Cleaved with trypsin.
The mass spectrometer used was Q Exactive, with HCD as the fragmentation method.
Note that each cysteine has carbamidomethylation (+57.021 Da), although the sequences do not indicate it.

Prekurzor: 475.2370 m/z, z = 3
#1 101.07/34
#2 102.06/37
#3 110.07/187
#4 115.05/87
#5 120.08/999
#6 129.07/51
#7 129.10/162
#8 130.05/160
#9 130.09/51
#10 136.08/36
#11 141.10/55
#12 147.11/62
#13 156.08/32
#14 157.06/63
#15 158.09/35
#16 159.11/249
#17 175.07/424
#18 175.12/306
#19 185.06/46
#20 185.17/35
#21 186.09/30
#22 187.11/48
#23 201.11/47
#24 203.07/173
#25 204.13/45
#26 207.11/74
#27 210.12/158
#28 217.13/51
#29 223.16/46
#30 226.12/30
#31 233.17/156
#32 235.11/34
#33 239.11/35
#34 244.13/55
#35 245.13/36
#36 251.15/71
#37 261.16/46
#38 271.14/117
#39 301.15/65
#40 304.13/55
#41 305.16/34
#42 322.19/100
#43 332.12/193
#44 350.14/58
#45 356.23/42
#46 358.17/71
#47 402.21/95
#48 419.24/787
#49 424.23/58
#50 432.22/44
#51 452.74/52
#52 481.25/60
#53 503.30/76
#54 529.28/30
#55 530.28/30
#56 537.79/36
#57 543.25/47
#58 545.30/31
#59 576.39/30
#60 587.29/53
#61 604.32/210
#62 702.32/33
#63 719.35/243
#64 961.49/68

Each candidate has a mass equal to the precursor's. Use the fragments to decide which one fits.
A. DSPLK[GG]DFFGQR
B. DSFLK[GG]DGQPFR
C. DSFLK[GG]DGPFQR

Pick B, DSFLK[GG]DGQPFR. The number of matched b and y ions is 2 for A, 11 for B and 8 for C.

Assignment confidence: high, 99%
Annotation: 175.12 y1, 322.19 y2, 419.24 y3, 210.12 y3++, 604.32 y5, 719.35 y6, 961.49 y7, 481.25 y7++, 537.79 y8++, 203.07 b2, 350.14 b3, 158.09 y1-NH3, 305.16 y2-NH3, 402.21 y3-NH3, 530.28 y4-NH3, 587.29 y5-NH3, 702.32 y6-NH3, 185.06 b2-H2O, 332.12 b3-H2O, 543.25 b9-NH3++, 175.07 a2, 186.09 internal GQ, 207.11 internal SF-CO, 217.13 internal PF-CO, 226.12 internal QP, 233.17 internal FL-CO, 235.11 internal SF, 245.13 internal PF, 261.16 internal FL, 356.23 internal LK[GG], 358.17 internal K[GG]D, 503.30 internal FLK[GG], 101.07 imm(Q), 120.08 imm(F)